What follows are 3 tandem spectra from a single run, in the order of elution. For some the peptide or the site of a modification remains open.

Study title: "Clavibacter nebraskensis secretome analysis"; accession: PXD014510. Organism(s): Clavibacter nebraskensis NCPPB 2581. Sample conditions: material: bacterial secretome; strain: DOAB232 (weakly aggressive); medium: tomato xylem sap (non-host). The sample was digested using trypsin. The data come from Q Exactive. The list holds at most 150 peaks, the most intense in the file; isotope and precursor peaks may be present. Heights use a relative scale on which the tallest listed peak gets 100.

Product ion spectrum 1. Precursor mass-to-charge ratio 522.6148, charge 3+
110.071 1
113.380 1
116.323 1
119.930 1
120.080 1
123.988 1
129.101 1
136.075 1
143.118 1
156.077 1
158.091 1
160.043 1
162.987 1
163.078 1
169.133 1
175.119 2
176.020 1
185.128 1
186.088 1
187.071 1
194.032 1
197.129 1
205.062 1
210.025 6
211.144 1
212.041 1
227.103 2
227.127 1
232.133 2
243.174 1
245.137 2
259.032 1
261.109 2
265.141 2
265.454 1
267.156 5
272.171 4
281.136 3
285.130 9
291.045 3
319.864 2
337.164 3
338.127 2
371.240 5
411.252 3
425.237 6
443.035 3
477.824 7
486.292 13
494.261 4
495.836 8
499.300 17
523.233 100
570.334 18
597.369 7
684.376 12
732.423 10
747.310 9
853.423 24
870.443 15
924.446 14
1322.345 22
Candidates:
  PVLDSLADANAQVPR, probability 99%
Precursor error: +1.1 ppm
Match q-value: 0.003
From protein: Fe3+-siderophore ABC transporter,substrate binding protein (CMN_00335, A0AAI8ZG53)
Location: 94-108
Peptide ends: one end was not made by the enzyme
Interpreted peaks: 175.119 -> y1 | 272.171 -> y2 | 371.240 -> y3 | 499.300 -> y4 | 570.334 -> y5 | 684.376 -> y6 | 870.443 -> y8 | 197.129 -> b2 | 425.237 -> b4 | 158.091 -> y1-NH3 | 853.423 -> y8-NH3 | 924.446 -> y9-NH3 | 494.261 -> b5-H2O | 169.133 -> a2 | 185.128 -> int(LA) | 186.088 -> int(AN) | 187.071 -> int(AD)

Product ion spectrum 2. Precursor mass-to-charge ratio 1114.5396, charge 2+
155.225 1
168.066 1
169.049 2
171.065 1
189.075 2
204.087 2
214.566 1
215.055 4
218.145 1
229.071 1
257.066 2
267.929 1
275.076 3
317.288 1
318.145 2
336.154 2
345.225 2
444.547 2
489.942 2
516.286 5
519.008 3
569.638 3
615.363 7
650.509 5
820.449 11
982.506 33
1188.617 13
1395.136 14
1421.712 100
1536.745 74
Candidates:
  STFAN[+0.9840]GIDGPEGVYGFVGNGLR, probability 60%
  STFANGIDGPEGVYGFVGNGLR with an M+1 precursor, probability 30%
The extra dalton could be deamidation or an isotope peak.
From protein: Levansucrase (sacB, A0AAI9EJJ2)
Location: 386-407
Interpreted peaks (best match): 345.225 -> y3 | 516.286 -> y5 | 982.506 -> y9 | 1421.712 -> y14 | 1536.745 -> y15 | 336.154 -> b3 | 318.145 -> b3-H2O

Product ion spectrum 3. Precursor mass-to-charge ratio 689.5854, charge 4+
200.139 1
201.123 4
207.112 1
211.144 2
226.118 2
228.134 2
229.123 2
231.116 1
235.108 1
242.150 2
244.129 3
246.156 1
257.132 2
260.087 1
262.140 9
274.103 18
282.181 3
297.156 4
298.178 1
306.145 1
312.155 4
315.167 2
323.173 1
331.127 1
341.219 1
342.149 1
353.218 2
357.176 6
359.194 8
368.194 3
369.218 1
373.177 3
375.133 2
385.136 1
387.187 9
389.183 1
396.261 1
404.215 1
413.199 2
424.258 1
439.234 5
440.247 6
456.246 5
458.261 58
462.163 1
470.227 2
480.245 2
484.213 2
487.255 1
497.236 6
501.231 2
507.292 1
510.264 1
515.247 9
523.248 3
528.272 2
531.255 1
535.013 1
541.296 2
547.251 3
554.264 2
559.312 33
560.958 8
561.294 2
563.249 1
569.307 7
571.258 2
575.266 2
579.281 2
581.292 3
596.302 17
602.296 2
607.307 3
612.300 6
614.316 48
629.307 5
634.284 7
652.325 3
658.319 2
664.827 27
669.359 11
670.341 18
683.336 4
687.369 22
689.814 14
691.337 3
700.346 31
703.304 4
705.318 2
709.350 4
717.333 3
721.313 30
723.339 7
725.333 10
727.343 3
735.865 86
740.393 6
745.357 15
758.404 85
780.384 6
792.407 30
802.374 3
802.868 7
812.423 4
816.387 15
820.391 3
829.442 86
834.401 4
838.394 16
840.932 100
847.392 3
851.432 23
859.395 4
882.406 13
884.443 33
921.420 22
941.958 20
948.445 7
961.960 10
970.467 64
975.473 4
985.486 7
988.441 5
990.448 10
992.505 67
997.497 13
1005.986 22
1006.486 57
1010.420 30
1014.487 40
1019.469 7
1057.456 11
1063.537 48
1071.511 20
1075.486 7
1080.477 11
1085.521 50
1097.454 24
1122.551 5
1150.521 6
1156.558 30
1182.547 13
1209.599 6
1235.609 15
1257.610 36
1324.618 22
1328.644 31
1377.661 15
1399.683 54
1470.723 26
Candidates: unknown